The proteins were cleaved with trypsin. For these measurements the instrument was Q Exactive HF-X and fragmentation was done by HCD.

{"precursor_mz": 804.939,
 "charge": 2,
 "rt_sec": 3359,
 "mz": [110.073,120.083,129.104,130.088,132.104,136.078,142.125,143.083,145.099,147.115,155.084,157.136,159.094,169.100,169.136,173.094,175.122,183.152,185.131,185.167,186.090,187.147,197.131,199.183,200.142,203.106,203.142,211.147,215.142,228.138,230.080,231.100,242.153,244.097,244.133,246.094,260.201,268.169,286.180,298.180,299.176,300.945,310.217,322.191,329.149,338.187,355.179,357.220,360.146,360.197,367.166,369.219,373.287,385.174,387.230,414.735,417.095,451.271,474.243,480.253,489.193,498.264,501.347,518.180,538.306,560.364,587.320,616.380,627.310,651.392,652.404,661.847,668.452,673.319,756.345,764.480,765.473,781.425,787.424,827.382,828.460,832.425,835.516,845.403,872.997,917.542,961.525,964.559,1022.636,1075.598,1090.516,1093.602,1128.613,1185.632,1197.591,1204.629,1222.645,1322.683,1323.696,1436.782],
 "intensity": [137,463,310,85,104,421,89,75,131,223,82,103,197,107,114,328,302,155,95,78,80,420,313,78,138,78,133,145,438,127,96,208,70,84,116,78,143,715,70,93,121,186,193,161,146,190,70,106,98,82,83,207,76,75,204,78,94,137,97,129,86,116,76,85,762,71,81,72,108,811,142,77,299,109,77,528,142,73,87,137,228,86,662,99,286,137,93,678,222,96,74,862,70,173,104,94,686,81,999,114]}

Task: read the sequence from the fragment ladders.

A neutral mass of 1607.863 Da follows from the precursor at m/z 804.939 with charge 2+.

For the y series, read from the C-terminus and start from water plus a proton (19.018):
y1 175.122: +156.104 = R
y2 338.187: +163.065 = Y
y3 451.271: +113.084 = L/I
y4 538.306: +87.035 = S
y5 651.392: +113.086 = L/I
y6 764.480: +113.088 = L/I
y7 835.516: +71.036 = A
y8 964.559: +129.043 = E
y9 1093.602: +129.043 = E
y10 1222.645: +129.043 = E
y11 1323.696: +101.051 = T
y12 1436.782: +113.086 = L/I
Step from the last y ion to MH+: 172.09 = perhaps A + T (order unknown)

b ladder as read from the N-terminus, with a proton (1.007) as the base:
b2 173.094: +172.087 = perhaps A + T (order unknown)
b3 286.180: +113.086 = L/I
b4 387.230: +101.050 = T
b? 845.403: +458.173 = a stretch that the mass alone does not identify

The steps fix [172.087]LTEEEALLSLYR, where a mass stands for residues that they leave open. Leu and Ile weigh the same, so both are written L.

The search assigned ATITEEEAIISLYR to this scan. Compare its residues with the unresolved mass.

172.087 = AT (calculated 172.085)
Calculated mass 1607.841 Da; observed 1607.863 Da.

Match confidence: 0.99
Annotation: 1323.70 = y11 | 1093.60 = y9 | 651.39 = y5 | 538.31 = y4 | 268.17 = b3-18 | 1222.65 = y10 | 964.56 = y8 | 835.52 = y7 | 764.48 = y6 | 215.14 = TI internal | 136.08 = imm(Y) | 187.15 = TI-28 internal | 173.09 = b2 | 197.13 = TI-18 internal | 175.12 = y1 | 231.10 = TE internal | 369.22 = b4-18 | 387.23 = b4 | 338.19 = y2 | 451.27 = y3 | 827.38 = b8-18 | 145.10 = a2 | 498.26 = b5-18 | 1436.78 = y12 | 627.31 = b6-18 | 157.14 = AI-28 internal | 845.40 = b8 | 360.15 = TEE internal | 1075.60 = y9-18 | 185.13 = AI internal | 1204.63 = y10-18 | 489.19 = TEEE internal | 155.08 = b2-18 | 203.11 = TE-28 internal | 756.35 = b7-18 | 286.18 = b3